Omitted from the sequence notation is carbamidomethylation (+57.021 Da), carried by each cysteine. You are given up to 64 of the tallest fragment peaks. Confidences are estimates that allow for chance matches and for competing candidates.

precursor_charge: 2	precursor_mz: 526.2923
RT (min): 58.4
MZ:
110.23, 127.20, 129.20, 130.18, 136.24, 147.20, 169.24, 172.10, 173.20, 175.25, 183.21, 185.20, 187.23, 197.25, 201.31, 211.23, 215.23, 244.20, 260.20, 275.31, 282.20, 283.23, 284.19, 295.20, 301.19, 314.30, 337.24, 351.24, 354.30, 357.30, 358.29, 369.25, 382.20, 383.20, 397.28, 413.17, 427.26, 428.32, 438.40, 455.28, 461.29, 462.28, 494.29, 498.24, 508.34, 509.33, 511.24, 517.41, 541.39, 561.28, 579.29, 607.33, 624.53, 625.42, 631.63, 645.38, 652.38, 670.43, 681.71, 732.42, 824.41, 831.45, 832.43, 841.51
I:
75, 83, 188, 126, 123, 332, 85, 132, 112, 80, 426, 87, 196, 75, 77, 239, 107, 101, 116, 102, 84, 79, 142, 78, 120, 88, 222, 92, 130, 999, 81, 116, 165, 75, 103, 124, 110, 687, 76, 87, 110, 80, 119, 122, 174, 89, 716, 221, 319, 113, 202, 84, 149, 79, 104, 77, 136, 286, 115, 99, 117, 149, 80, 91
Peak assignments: [(147.20, "y1"), (260.20, "y2"), (357.30, "y3"), (428.32, "y4"), (541.39, "y5"), (670.43, "y6"), (841.51, "y8"), (211.23, "b2"), (382.20, "b4"), (511.24, "b5"), (607.33, "b6-17"), (183.21, "a2"), (354.30, "a4"), (517.41, "precursor-18^2+"), (358.29, "y3 isotope")]
Peptide: (pyro)-QVGNELAPLK
Certainty: almost certain
Chemical formula: C47H78N12O15; Calculated mass: 1050.5710 Da; Intensity explained: 47%

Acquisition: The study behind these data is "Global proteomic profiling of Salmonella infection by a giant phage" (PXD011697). Sample conditions: organism: Salmonella enterica serovar Typhimurium; material: cells; medium: M9CA medium with glucose. Enzyme used for proteolysis: trypsin. Instrument | Orbitrap Fusion Lumos. MS2 resolution: low (0.5 m/z tolerance).